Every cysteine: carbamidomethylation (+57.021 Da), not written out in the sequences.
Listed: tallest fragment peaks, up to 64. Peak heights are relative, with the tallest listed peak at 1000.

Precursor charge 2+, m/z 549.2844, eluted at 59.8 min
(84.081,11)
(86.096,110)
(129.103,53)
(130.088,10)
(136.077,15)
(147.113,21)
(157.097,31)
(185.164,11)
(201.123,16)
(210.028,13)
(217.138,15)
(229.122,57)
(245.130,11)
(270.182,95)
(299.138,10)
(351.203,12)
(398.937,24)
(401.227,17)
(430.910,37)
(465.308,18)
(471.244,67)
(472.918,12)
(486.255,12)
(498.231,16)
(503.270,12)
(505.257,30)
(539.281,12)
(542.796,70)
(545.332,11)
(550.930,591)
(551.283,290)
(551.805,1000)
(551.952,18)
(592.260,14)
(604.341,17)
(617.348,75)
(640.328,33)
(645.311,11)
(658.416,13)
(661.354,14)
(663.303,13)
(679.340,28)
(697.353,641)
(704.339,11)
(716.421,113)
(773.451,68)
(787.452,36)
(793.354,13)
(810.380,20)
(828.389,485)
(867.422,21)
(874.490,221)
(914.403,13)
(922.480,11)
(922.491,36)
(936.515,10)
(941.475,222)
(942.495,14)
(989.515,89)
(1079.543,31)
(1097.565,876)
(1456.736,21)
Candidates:
#1 GVLMGTTSFGK [very strong]
Modifications: none
Theoretical neutral mass: 1096.5587 Da
Residues the ladder does not order: G1-V2, T7-S8, F9-G10
Fragment matches: 84.081 imm(K-NH3); 86.096 imm(L/I); 129.103 a2; 130.088 y1-NH3; 147.113 y1; 157.097 b2; 270.182 b3; 351.203 y3; 401.227 b4; 471.244 y9 2+; 539.281 y5; 640.328 y6; 679.340 y7-H2O; 697.353 y7; 810.380 y8-H2O; 828.389 y8; 941.475 y9; 1097.565 p

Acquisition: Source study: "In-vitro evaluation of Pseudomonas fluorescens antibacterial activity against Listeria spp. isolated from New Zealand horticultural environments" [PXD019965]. The sample analysed here came from Pseudomonas fluorescens. The sample: material: cells; medium: BHI broth; time: 24 h growth; extract: whole-cell lysate, tryptic digest. Proteolytic enzyme: trypsin. The instrument used was TripleTOF 6600.